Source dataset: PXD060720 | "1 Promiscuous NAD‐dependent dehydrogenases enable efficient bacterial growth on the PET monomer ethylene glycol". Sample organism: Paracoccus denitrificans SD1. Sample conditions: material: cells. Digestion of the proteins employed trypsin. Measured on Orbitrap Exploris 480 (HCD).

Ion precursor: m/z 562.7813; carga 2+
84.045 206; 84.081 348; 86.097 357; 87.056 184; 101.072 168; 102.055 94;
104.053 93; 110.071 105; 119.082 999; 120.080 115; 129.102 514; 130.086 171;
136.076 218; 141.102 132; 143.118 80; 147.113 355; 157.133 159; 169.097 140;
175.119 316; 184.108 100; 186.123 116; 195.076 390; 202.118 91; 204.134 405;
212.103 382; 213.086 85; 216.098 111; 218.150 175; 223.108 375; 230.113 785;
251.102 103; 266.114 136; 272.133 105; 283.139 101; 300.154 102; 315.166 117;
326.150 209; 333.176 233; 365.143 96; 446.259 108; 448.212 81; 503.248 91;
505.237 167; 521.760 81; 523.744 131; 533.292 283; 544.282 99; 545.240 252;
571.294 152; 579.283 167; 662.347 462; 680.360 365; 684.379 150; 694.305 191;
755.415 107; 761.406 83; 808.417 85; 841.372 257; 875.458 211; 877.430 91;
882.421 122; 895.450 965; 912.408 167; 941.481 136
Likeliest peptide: TQSQFSLEGK
Estimated confidence: 0.99
PTMs: none
Theoretical neutral mass: 1123.5510 Da
Precursor mass error: -2.6 ppm
Backbone bonds with an ion: 8 of 9
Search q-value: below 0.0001
Source protein: Short-chain dehydrogenase/reductase SDR (Pden_0206, A1AYH6)
Location: 2-11
Neutral mass: 1123.548 Da
Residues whose order the peaks leave open: T1-Q2
Peak identities: 895.45 y8+, 230.11 b2+, 129.10 y1-H2O+, 662.35 y6-H2O+, 204.13 y2+, 212.10 b2-H2O+, 680.36 y6+, 86.10 imm L/I, 147.11 y1+, 84.08 imm K-NH3, 533.29 y5+, 333.18 y3+, 84.05 imm E-H2O, 130.09 y1-NH3+, 101.07 imm Q, 315.17 y3-H2O+, 186.12 y2-H2O+, 120.08 imm F, 446.26 y4+, 300.15 internal LEG, 102.06 imm E, 202.12 a2+, 503.25 y9-H2O++, 808.42 y7+, 213.09 b2-NH3+
Apparently also in the isolation window: NPAFDETMAK (2+, m/z 562.26): 218.15 y2+, 283.14 b3+, 579.28 y5+, 694.31 y6+, 841.37 y7+, 912.41 y8+